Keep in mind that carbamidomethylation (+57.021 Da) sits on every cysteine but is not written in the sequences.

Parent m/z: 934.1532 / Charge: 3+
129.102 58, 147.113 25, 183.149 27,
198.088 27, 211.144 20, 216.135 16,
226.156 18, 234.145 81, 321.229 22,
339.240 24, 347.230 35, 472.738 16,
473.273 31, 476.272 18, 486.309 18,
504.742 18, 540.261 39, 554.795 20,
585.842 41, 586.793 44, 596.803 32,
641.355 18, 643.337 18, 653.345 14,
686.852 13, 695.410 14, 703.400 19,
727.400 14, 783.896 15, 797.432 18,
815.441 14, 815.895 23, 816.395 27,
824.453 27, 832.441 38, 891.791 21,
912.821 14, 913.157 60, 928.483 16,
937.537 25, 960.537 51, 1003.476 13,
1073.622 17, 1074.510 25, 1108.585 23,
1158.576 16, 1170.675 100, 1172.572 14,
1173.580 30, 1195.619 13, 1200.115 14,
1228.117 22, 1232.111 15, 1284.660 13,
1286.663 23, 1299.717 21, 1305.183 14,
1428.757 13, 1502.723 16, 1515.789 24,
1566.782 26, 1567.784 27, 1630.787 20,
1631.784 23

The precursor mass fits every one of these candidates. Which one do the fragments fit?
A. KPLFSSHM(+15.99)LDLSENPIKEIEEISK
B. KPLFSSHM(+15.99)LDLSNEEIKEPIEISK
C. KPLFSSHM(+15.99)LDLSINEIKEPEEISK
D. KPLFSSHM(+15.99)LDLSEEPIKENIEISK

Answer: D (KPLFSSHM(+15.99)LDLSEEPIKENIEISK). Match counts for b and y ions: 16 for A, 16 for B, 15 for C and 24 for D.

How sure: 0.99
Peak labels:
* 129.102 = y1-H2O+
* 147.113 = y1+
* 183.149 = int PL-CO
* 211.144 = int PL
* 216.135 = y2-H2O+
* 226.156 = b2+
* 234.145 = y2+
* 321.229 = b3-H2O+
* 339.240 = b3+
* 347.230 = y3+
* 472.738 = b8++
* 476.272 = y4+
* 486.309 = b4+
* 585.842 = y10++
* 586.793 = b10++
* 641.355 = y11-H2O++
* 643.337 = b11++
* 686.852 = b12++
* 695.410 = int PIKENI
* 703.400 = y6+
* 797.432 = b7+
* 815.895 = b14++
* 816.395 = b14++ iso1
* 832.441 = y7+
* 912.821 = prec-CH4SO+++
* 928.483 = prec-NH3+++
* 960.537 = y8+
* 1073.622 = y9+
* 1108.585 = b10-CH4SO+
* 1170.675 = y10+
* 1172.572 = b10+
* 1299.717 = y11+
* 1428.757 = y12+
* 1515.789 = y13+
* 1566.782 = b14-CH4SO+
* 1567.784 = b14-CH4SO+ iso1
* 1630.787 = b14+
* 1631.784 = b14+ iso1